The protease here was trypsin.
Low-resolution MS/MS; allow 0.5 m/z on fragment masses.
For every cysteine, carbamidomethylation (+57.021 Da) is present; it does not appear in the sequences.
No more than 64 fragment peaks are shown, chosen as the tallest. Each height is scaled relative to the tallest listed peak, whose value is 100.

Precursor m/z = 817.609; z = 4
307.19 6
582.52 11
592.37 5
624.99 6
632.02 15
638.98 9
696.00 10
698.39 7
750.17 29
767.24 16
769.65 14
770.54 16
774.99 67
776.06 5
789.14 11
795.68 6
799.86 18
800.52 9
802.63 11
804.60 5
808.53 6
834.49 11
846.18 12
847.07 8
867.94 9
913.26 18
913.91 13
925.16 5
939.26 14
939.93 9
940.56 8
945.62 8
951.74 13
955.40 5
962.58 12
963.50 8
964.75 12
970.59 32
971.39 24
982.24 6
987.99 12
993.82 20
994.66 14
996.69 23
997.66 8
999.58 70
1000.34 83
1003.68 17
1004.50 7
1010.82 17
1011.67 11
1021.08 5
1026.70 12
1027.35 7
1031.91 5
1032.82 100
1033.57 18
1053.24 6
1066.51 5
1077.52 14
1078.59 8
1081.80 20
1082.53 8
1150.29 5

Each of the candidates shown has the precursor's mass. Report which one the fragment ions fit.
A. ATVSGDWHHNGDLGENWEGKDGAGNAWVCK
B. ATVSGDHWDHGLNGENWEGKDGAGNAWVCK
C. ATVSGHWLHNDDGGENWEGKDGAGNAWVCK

Option B. For the b and y ions, the match counts are 23 for A, 27 for B and 20 for C.

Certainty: very strong, 99%
Fragment matches:
- y2, 307.19
- b11²⁺, 582.52
- y4, 592.37
- y12²⁺, 632.02
- b12²⁺, 638.98
- b13²⁺, 696.00
- y21³⁺, 767.24
- b21³⁺, 769.65
- b15²⁺, 789.14
- y7, 834.49
- b16²⁺ or y15²⁺, 846.18
- y24³⁺, 913.26
- b17²⁺ or y17²⁺, 939.26
- y25³⁺, 951.74
- y9, 962.58
- y9+i, 963.50
- y26³⁺, 970.59
- y18²⁺, 996.69
- y27³⁺, 999.58
- b18²⁺, 1003.68
- b19²⁺, 1031.91
- y28³⁺, 1032.82
- y19²⁺, 1053.24
- y10, 1077.52
- y10+i, 1078.59
- y20²⁺, 1081.80
- y21²⁺, 1150.29